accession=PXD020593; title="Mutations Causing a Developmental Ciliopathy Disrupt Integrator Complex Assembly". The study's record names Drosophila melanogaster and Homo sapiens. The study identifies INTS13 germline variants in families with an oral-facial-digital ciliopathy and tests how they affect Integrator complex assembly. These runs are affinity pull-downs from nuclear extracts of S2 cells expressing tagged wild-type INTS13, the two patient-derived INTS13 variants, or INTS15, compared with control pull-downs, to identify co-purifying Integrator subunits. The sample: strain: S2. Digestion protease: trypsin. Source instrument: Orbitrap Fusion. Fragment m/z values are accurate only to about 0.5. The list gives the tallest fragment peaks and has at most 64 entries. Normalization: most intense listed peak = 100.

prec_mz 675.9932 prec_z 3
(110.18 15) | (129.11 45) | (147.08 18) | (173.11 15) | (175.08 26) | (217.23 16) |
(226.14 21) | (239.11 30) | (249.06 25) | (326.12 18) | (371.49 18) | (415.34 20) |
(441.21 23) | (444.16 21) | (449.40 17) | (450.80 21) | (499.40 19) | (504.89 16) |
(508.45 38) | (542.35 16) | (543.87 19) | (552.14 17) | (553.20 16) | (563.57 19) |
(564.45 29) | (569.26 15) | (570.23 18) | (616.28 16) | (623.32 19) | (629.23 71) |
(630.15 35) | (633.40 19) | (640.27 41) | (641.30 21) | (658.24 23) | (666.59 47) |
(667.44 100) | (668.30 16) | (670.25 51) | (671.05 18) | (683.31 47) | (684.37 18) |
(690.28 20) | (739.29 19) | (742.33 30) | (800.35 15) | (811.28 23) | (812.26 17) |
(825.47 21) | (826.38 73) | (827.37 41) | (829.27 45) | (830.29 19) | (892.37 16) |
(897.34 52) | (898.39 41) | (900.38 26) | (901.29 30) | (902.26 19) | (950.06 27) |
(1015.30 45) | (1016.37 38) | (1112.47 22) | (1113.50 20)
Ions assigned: 175.08 y1 | 226.14 b2 | 415.34 y7++ | 441.21 y3 | 450.80 y8++ | 508.45 y9++ | 543.87 y10++ | 570.23 b5 | 629.23 y5 | 630.15 y5 13C | 670.25 precursor-H2O+++ | 683.31 b6 | 684.37 b6 13C | 690.28 b13-H2O++ | 742.33 y6 | 811.28 b7 or y7-H2O | 829.27 y7 | 830.29 y7 13C | 900.38 y8 | 901.29 y16++ | 1015.30 y9
Proposed peptide: KPENTIQEADASLGMHER
Estimated probability: 0.99
Mods: none
Calculated monoisotopic mass: 2024.9586 Da
Mass error: -0.4 ppm
Matched intensity: 36%
Backbone bonds with an ion: 11 of 17
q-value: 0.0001
Source protein: Rho GTPase-activating protein Graf (Graf, X2JDY8)
Protein positions: 163-180
Measured neutral mass: 2024.958 Da